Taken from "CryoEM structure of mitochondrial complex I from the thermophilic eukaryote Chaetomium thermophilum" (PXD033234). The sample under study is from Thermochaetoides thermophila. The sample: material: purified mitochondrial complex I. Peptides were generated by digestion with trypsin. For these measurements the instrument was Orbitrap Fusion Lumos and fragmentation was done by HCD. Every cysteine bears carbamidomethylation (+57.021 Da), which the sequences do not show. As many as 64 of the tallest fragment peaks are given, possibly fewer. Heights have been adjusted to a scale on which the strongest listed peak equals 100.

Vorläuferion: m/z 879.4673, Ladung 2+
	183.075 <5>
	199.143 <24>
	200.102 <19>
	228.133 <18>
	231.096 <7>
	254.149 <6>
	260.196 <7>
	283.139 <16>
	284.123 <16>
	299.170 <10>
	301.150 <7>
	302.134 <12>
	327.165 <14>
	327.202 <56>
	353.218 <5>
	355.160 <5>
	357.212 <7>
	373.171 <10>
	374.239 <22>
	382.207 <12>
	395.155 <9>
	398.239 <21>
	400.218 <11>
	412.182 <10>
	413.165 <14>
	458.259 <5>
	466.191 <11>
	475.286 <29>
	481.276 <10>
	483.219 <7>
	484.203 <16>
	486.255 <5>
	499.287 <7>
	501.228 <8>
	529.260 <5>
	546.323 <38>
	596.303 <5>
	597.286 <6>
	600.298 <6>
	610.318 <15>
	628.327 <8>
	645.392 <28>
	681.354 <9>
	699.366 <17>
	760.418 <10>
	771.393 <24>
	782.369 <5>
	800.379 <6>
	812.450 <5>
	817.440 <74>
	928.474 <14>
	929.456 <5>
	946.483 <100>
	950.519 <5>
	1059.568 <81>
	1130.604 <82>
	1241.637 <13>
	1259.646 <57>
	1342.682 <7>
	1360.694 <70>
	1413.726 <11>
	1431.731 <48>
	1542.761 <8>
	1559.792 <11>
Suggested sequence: VVQATEAIEGDVATNLK
Assignment confidence: 0.99
Modified residues: none; Precursor mass error: -0.4 ppm; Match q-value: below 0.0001; Source protein: Acetolactate synthase (CTHT_0031330, G0S4K5); Residues: 421-437
Fragment ions:
m/z 199.143: b2
m/z 200.102: int. QA
m/z 228.133: int. VQ
m/z 231.096: int. TE
m/z 260.196: y2
m/z 283.139: int. QAT-18
m/z 284.123: int. ATE-18
m/z 299.170: int. VQA
m/z 301.150: int. QAT
m/z 302.134: int. ATE
m/z 327.202: b3
m/z 357.212: y3-17
m/z 373.171: int. ATEA
m/z 374.239: y3
m/z 398.239: b4
m/z 400.218: y8-18^2+
m/z 458.259: y4-17
m/z 475.286: y4
m/z 481.276: b5-18
m/z 499.287: b5
m/z 546.323: y5
m/z 610.318: b6-18
m/z 628.327: b6
m/z 645.392: y6
m/z 681.354: b7-18
m/z 699.366: b7
m/z 760.418: y7
m/z 771.393: y15-18^2+
m/z 812.450: b8
m/z 817.440: y8
m/z 928.474: y9-18
m/z 929.456: y9-17
m/z 946.483: y9
m/z 1059.568: y10
m/z 1130.604: y11
m/z 1241.637: y12-18
m/z 1259.646: y12
m/z 1342.682: y13-18
m/z 1360.694: y13
m/z 1413.726: y14-18
m/z 1431.731: y14
m/z 1542.761: y15-17
m/z 1559.792: y15